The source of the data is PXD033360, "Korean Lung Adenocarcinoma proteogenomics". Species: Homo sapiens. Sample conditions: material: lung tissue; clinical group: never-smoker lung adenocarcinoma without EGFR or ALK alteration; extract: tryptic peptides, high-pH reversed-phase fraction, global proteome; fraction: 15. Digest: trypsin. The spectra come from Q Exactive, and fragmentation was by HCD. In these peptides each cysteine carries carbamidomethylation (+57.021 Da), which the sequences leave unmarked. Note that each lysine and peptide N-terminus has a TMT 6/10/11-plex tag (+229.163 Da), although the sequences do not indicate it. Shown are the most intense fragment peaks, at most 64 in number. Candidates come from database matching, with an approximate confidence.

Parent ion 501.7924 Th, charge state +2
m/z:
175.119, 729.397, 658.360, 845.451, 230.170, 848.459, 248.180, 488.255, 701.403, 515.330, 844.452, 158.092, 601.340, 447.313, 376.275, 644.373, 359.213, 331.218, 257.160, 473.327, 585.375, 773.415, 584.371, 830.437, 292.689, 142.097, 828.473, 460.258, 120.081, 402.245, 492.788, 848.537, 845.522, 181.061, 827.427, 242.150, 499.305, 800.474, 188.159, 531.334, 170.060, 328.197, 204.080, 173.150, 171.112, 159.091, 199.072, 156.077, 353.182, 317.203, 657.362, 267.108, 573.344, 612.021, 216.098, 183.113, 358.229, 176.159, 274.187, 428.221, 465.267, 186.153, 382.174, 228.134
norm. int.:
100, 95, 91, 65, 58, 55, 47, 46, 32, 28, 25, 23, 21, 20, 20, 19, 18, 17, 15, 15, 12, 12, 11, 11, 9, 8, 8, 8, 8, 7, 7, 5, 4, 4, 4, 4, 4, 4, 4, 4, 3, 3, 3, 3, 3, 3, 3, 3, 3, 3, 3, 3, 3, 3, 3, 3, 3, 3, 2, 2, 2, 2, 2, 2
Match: EELGAVR (high, 99%)
PTMs: only the fixed ones
Theoretical neutral mass: 1001.5708 Da
Bonds covered: 6 of 6
Protein match: GRIP1-associated protein 1 (GRIPAP1, Q4V328)
Taxon: Homo sapiens
Neutral mass: 1001.570 Da
Order not fixed by the main ion series: none
Annotated peaks: 158.092 y1-NH3; 171.112 LG internal; 175.119 y1; 228.134 GAV internal; 230.170 cleaved tag; 242.150 LGA internal; 257.160 y2-NH3; 274.187 y2; 328.197 y3-NH3; 331.218 a1; 359.213 b1; 402.245 y4; 460.258 a2; 488.255 b2; 492.788 precursor-H2O++; 515.330 y5; 573.344 a3; 601.340 b3; 644.373 y6; 658.360 b4; 701.403 a5; 729.397 b5; 800.474 a6; 828.473 b6